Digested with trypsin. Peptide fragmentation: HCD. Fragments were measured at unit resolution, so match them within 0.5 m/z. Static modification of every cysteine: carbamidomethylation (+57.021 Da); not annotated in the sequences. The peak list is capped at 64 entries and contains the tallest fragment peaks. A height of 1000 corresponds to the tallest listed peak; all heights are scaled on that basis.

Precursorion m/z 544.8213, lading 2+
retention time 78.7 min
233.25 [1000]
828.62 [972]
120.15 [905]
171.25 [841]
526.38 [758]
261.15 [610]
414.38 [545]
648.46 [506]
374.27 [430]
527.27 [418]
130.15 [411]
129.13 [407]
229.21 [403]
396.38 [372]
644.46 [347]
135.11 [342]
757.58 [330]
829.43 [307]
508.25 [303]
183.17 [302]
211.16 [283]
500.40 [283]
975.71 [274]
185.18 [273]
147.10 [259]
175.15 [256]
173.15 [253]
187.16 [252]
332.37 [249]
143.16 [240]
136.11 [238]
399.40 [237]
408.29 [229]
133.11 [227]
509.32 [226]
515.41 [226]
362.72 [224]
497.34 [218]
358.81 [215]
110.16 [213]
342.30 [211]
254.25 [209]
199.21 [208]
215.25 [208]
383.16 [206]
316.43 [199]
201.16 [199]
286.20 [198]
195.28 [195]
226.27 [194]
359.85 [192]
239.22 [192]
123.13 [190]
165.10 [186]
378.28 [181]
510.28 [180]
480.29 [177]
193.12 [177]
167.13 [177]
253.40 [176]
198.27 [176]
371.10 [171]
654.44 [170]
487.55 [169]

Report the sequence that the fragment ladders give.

At charge 2+, a precursor m/z of 544.8213 gives a neutral mass of 1087.628 Da.

y series from the C-terminal end, starting value H2O + H+ (19.018):
y1 147.10: +128.08 = K/Q
y(n) 414.38: +267.28 = residues left unassigned
y(n) 515.41: +101.03 = T
y(n) 644.46: +129.05 = E
y(n) 757.58: +113.12 = L/I
y(n) 828.62: +71.04 = A
y(n) 975.71: +147.09 = F
Last y -> MH+ (whole peptide): 112.93 = L/I

b series from the N-terminal end, starting value H+ (1.007):
b2 261.15: +260.14 = a gap, perhaps E + M, or F + L/I, or L/I + M(+15.99), or P + Y
b3 332.37: +71.22 = A

Result: LFALET[267.28](K/Q), incomplete where a mass is shown. Each L may be isoleucine.

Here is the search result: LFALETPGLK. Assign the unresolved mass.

267.28 Da is PGL, whose residues add up to 267.158.
Peptide mass: 1087.628 Da (calculated).

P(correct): 99%
Explained peaks: y1 147.10, y4 414.38, y5 515.41, y6 644.46, y7 757.58, y8 828.62, y9 975.71, b2 261.15, b3 332.37, y1-H2O 129.13, y4-H2O 396.38, a2 233.25, imm. F 120.15, y8 isotope 829.43